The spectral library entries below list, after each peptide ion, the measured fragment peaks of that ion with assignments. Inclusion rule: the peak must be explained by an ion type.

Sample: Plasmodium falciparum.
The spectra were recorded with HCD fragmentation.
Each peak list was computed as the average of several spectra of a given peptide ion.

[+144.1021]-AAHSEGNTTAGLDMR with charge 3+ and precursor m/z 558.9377
(306.160, 100) y2
(662.330, 89) y6
(591.292, 72) y5
(763.377, 43) y7
(175.119, 27) y1
(447.713, 25) b8-H2O^2
(396.248, 25) a3
(406.195, 24) b7^2
(424.243, 24) b3
(811.383, 15) b7
(289.133, 13) y2-NH3
(640.319, 13) b5
(864.427, 13) y8
(247.135, 12) b4-H2O^2
(287.184, 11) b2
(320.662, 11) b5^2
(493.267, 10) b4-H2O
(349.173, 10) b6^2
(212.625, 10) b3^2
(158.093, 10) y1-NH3
(311.657, 10) b5-H2O^2
(397.190, 9) b7-H2O^2
(340.168, 9) b6-H2O^2
(256.141, 9) b4^2
(421.187, 8) y3
(145.108, 8) whole tag
(511.277, 8) b4
(622.308, 7) b5-H2O
(456.719, 7) b8^2
(498.237, 7) b9-H2O^2
(216.146, 7) b1
(1035.493, 5) y10
(217.082, 5) internal SE
(188.150, 4) a1
(274.104, 3) internal SEG
(978.467, 3) y9
(225.098, 3) internal HS
(645.304, 3) y6-NH3
(189.087, 2) internal SE-CO
(507.242, 2) b9^2
Probability correct: 0.99